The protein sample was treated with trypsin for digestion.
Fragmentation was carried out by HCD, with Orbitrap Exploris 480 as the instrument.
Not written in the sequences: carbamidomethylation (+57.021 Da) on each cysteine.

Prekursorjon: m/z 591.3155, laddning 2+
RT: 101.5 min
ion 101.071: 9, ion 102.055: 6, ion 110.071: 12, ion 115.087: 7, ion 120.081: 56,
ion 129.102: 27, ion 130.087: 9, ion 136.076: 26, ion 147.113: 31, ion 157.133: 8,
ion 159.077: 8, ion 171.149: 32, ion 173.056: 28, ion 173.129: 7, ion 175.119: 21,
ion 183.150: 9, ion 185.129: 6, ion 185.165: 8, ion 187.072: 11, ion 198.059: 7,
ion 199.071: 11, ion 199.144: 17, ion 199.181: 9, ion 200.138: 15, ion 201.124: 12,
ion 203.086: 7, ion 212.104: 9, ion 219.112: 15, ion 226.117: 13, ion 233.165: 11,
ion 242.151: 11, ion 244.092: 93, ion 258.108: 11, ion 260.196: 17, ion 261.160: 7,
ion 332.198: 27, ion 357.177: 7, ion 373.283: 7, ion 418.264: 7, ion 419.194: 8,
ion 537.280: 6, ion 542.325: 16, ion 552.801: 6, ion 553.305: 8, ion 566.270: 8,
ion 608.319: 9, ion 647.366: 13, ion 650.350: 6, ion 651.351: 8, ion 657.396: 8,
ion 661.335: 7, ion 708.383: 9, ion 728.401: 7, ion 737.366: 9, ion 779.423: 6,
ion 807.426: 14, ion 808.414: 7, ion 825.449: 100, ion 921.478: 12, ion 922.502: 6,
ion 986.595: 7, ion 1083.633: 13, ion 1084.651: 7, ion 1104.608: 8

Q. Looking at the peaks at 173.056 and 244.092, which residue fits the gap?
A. The observed gap, 71.036, agrees with the residue mass of alanine (A), 71.037.

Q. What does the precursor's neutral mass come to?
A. The m/z less the proton mass (1.00728), all multiplied by 2, is 1180.616 Da.

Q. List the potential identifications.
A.
* DGAIPSYAFLK (prob. 0.99)

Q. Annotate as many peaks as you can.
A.
ion	m/z
y7	825.449
b3	244.092
immonium F	120.081
y1	147.113
b2	173.056
y1-H2O	129.102
int AFL	332.198
immonium Y	136.076
y2	260.196
int AF	219.112
int GAI	242.151
int FL-CO	233.165
y1-NH3	130.087
int AI-CO	157.133
int PSYA	419.194
y6	728.401
int FL	261.160
b4	357.177
int AI	185.129

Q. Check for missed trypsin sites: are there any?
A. Missed cleavages: none.